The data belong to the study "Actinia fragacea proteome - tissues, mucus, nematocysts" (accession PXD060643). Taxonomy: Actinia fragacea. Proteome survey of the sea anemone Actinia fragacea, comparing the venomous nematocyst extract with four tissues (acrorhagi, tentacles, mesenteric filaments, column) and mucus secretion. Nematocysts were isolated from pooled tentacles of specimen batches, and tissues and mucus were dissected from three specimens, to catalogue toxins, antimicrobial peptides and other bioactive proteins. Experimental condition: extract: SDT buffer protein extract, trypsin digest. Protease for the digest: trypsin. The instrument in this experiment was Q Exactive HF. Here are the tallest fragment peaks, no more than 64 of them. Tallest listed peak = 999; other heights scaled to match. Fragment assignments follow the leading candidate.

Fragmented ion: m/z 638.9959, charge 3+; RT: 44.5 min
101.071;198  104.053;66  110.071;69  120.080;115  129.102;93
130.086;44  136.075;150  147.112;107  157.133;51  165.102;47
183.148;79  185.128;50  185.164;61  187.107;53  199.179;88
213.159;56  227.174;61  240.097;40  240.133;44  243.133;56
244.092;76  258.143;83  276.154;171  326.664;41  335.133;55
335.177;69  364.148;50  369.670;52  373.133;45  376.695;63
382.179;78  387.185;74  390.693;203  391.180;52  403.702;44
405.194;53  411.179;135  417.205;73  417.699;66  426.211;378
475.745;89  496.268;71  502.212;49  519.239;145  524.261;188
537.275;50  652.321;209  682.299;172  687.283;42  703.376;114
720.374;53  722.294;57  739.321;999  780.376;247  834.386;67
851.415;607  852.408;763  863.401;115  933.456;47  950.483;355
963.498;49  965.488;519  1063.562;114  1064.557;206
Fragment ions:
mz,ion
147.112,y1+ +K
276.154,y2+ +E
405.194,y3+ +E
519.239,y4+ +N
682.299,y5+ +Y
739.321,y6+ +G
852.408,y7+ +L
965.488,y8+ +L
1064.557,y9+ +V
411.179,b4+
524.261,b5+ +I
652.321,b6+ +Q
326.664,b6++
780.376,b7+ +Q
390.693,b7++
851.415,b8+ +A
426.211,b8++
950.483,b9+ +V
475.745,b9++
1063.562,b10+ +L
129.102,y1-H2O+
130.086,y1-NH3+
258.143,y2-H2O+
387.185,y3-H2O+
502.212,y4-NH3+
722.294,y6-NH3+
382.179,b7-NH3++
834.386,b8-NH3+
417.205,b8-H2O++
417.699,b8-NH3++
933.456,b9-NH3+
496.268,a5+
157.133,internal AI-CO
185.128,internal AI
185.164,internal VL-CO
199.179,internal LL-CO
213.159,internal VL
227.174,internal LL
244.092,internal NE
335.133,internal GYN
373.133,internal NEE
101.071,immonium Q
104.053,immonium M
110.071,immonium H
136.075,immonium Y
ID: MAHAIQQAVLLGYNEEK
Confidence: 99%
Modifications: none
Chemical formula: C84H135N23O26S
Intensity explained: 86%
Backbone bonds with an ion: 13 of 16
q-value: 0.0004
Protein: Uncharacterized protein LOC116290938 (LOC116290938, A0A6P8HMQ5)
Residues the ladder does not order: M1-A4